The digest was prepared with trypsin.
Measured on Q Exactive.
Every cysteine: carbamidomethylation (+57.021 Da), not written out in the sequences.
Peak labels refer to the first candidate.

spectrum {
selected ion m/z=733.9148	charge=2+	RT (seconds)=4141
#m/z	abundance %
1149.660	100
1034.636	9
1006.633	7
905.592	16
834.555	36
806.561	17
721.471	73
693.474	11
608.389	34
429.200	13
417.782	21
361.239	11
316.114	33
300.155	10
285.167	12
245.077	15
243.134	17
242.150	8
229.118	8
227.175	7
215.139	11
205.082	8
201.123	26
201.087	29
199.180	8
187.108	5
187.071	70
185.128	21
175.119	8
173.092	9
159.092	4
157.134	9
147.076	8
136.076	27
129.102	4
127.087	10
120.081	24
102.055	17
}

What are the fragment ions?
102.055 = immonium E; 157.134 = int. IA-CO; 173.092 = int. AE-CO; 185.128 = int. IA; 187.071 = y2-H2O; 199.180 = int. LL-CO; 201.087 = int. AE; 201.123 = int. DI-CO; 205.082 = y2; 215.139 = int. IE-CO; 227.175 = int. LL; 229.118 = int. DI; 243.134 = int. IE; 245.077 = int. ED; 285.167 = b3; 300.155 = y3-H2O; 316.114 = int. AED; 361.239 = b7²⁺; 417.782 = b8²⁺; 429.200 = int. IAED; 608.389 = b6; 693.474 = a7; 721.471 = b7; 806.561 = a8; 834.555 = b8; 905.592 = b9; 1034.636 = b10; 1149.660 = b11

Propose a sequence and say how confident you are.
AGRPLLIIAEDIEG
Match probability: 99%